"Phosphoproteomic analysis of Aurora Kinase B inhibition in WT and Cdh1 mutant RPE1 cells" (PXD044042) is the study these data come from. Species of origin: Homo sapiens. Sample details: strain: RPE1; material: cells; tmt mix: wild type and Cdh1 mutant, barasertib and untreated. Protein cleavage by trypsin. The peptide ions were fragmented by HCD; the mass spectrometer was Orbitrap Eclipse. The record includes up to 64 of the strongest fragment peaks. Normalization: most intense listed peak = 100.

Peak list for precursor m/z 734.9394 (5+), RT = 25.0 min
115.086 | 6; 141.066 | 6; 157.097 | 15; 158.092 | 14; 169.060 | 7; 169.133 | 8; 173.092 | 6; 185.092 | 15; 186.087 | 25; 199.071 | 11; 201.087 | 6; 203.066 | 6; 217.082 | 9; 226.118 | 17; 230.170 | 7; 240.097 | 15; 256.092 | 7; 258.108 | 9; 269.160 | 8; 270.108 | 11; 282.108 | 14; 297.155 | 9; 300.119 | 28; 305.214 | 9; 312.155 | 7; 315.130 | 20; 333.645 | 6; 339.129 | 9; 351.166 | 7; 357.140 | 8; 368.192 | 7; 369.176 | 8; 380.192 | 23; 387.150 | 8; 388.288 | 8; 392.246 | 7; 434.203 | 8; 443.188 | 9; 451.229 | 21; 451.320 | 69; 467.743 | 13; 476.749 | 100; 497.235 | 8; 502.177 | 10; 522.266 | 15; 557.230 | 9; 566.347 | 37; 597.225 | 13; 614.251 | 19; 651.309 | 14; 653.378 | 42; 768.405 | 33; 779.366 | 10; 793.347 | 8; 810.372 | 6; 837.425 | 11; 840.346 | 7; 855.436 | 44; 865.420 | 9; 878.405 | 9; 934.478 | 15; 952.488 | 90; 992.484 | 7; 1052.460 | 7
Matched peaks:
ion	m/z
y1 +K(tmtpro)	451.320
y2 +D	566.347
y3 +S	653.378
y4 +D	768.405
y5 +S	855.436
y6 +P	952.488
y6^2	476.749
b2 +NA	186.087
b3 +E	315.130
b4 +Q	443.188
b5 +N	557.230
b6 +G	614.251
b8 +PV	810.372
y5-H2O	837.425
y6-H2O	934.478
y6-H2O^2	467.743
b2-NH3	169.060
b6-NH3	597.225
b8-NH3	793.347
a2	158.092
internal PS-CO	157.097
internal TA	173.092
internal PS	185.092
internal TD-H2O	199.071
internal AE	201.087
internal SD	203.066
internal TD	217.082
internal PQ	226.118
internal EQ-H2O	240.097
internal EQ	258.108
internal PSD-H2O	282.108
internal PQA	297.155
internal PSD	300.119
internal PVD	312.155
internal NGPV	368.192
internal GPVD	369.176
internal PGPQ	380.192
internal PSDS	387.150
internal PGPQA	451.229
internal PVDGQ	497.235
internal PSDSD	502.177
internal PGPQAA	522.266
cleaved tag	305.214
Peptide matches:
1) NAEQNGPVDGQGDNPGPQAAEQGTDTAVPSDSDK(tmtpro) [0.90]
PTMs: a TMTpro tag on K34
Molecular formula: C142[13C]7H233N43[15N]2O63
Precursor error: +0.5 ppm
Bond coverage: 12 of 33
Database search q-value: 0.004
From protein: Heat shock 70 kDa protein 4 (HSPA4, P34932)
Residues: 799-832
Measured neutral mass: 3669.661 Da
Order not fixed by the main ion series: N1-A2, P7-V8, D9-V28